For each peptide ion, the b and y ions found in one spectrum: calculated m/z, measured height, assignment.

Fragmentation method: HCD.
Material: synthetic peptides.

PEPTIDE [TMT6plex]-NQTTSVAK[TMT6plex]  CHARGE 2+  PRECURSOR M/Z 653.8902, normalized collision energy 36
344.2131 95 b1
376.2757 70 y1
447.3128 100 y2
472.2717 36 b2
546.3813 27 y3
573.3194 37 b3
633.4133 61 y4
734.4610 82 y5
761.3991 55 b5
835.5087 64 y6
860.4675 63 b6
931.5046 33 b7
963.5672 90 y7

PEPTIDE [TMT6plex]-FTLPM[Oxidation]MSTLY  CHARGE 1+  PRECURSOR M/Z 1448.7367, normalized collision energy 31
377.2386 16 b1
478.2863 76 b2
591.3704 100 b3
835.4586 10 b5
858.3736 14 y7
966.4990 9 b6
1053.5310 13 b7
1154.5787 10 b8
1267.6628 10 b9

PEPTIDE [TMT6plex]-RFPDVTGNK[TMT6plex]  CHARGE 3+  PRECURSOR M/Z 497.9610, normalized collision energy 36
193.6393 6 b1(2+)
267.1735 3 b2(2+)
315.6999 2 b3(2+)
373.2133 100 b4(2+)
376.2757 15 y1
386.2713 4 b1
422.7476 4 b5(2+)
473.2714 5 b6(2+)
480.2716 1 y7(2+)
490.3187 10 y2
501.7821 3 b7(2+)
533.3397 1 b2
547.3401 30 y3
558.8036 4 b8(2+)
630.3925 2 b3
648.3878 24 y4
745.4194 10 b4
747.4562 28 y5
844.4879 3 b5
862.4832 1 y6
959.5359 4 y7
1002.5570 1 b7
1106.6044 1 y8
1116.6000 2 b8

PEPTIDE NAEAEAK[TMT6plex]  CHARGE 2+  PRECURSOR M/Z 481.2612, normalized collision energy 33
186.0873 64 b2
315.1299 51 b3
376.2757 69 y1
386.1670 8 b4
447.3128 100 y2
576.3555 68 y3
647.3926 99 y4
776.4351 38 y5

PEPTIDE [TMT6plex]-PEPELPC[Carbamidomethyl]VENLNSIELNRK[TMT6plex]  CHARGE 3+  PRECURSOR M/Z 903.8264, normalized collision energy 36
266.6920 2 y2(2+)
323.7135 2 y3(2+)
327.2230 1 b1
376.2757 20 y1
380.2556 11 y4(2+)
444.7769 3 y5(2+)
456.2656 78 b2
501.3189 3 y6(2+)
532.3768 2 y2
544.8349 6 y7(2+)
553.3184 2 b3
601.8564 8 y8(2+)
646.4198 5 y3
658.3984 9 y9(2+)
682.3609 51 b4
715.4199 23 y10(2+)
759.5038 10 y4
779.9412 7 y11(2+)
795.4450 100 b5
829.4753 6 y12(2+)
888.5464 16 y5
892.4977 7 b6
909.4907 4 y13(2+)
958.0171 61 y14(2+)
1001.6305 9 y6
1014.5591 19 y15(2+)
1052.5284 20 b7
1079.0804 3 y16(2+)
1088.6625 18 y7
1127.6068 64 y17(2+)
1151.5968 12 b8
1167.6017 4 b18(2+)
1192.1281 3 y18(2+)
1202.7054 30 y8
1280.6394 12 b9
1315.7896 11 y9
1394.6824 9 b10
1429.8324 12 y10
1507.7664 2 b11
1558.8750 12 y11
1657.9435 4 y12
1817.9741 2 y13
1915.0269 10 y14

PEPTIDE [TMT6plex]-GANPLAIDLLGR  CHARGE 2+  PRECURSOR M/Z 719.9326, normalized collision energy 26
175.1190 11 y1
232.1404 4 y2
287.1917 7 b1
358.2288 18 b2
458.3085 100 y4
472.2717 41 b3
573.3355 6 y5
682.4086 11 b5
753.4457 19 b6
757.4567 8 y7
866.5297 12 b7
967.5935 28 y9
981.5566 93 b8
1081.6365 17 y10
1094.6407 10 b9
1152.6736 10 y11
1207.7247 7 b10

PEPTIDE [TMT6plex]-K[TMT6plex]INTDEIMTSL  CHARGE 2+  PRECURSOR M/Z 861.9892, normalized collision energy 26
219.1339 8 y2
320.1816 6 y3
451.2221 5 y4
515.8185 36 b5(2+)
580.3398 54 b6(2+)
587.4281 4 b1
636.8818 100 b7(2+)
700.5121 3 b2
702.4020 100 b8(2+)
752.9259 83 b9(2+)
796.4419 32 b10(2+)
814.5551 2 b3
915.6028 1 b4
1030.6298 4 b5
1159.6724 8 b6
1272.7563 11 b7
1403.7969 8 b8

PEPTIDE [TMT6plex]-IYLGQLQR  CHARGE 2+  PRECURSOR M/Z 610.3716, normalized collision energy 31
175.1190 68 y1
303.1775 6 y2
343.2543 75 b1
416.2616 6 y3
506.3176 36 b2
544.3202 3 y4
601.3416 34 y5
619.4017 41 b3
676.4232 24 b4
714.4257 27 y6
804.4817 80 b5
877.4890 100 y7
917.5658 37 b6
1045.6244 30 b7

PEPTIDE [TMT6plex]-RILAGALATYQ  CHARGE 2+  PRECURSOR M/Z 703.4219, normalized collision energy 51
147.0764 100 y1
310.1397 13 y2
370.7527 46 b5(2+)
386.2713 51 b1
406.2712 34 b6(2+)
462.8132 14 b7(2+)
499.3554 9 b2
612.4395 11 b3
683.4766 9 b4
740.4980 79 b5
811.5352 77 b6
924.6192 14 b7
995.6563 3 b8

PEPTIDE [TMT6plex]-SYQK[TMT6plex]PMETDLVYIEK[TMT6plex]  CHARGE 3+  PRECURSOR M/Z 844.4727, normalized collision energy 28
317.2022 4 b1
376.2757 23 y1
480.2656 3 b2
483.2946 23 b4(2+)
505.3183 29 y2
597.3413 9 b6(2+)
608.3242 3 b3
618.4024 29 y3
661.8625 23 b7(2+)
712.3864 10 b8(2+)
769.8999 100 b9(2+)
781.4657 60 y4
826.4419 67 b10(2+)
875.9761 97 b11(2+)
880.5341 18 y5
957.5078 36 b12(2+)
962.5469 5 y12(2+)
965.5820 4 b4
993.6182 24 y6
1014.0498 13 b13(2+)
1078.5712 7 b14(2+)
1108.1079 4 y14(2+)
1108.6451 6 y7
1209.6929 7 y8
1566.8286 5 y11

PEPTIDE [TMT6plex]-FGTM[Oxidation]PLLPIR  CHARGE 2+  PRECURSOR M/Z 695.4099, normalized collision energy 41
175.1190 100 y1
288.2030 5 y2
377.2386 36 b1
385.2558 46 y3
434.2601 21 b2
498.3398 13 y4
535.3077 49 b3
611.4239 3 y5
682.3431 33 b4
708.4767 46 y6
1005.5640 3 b7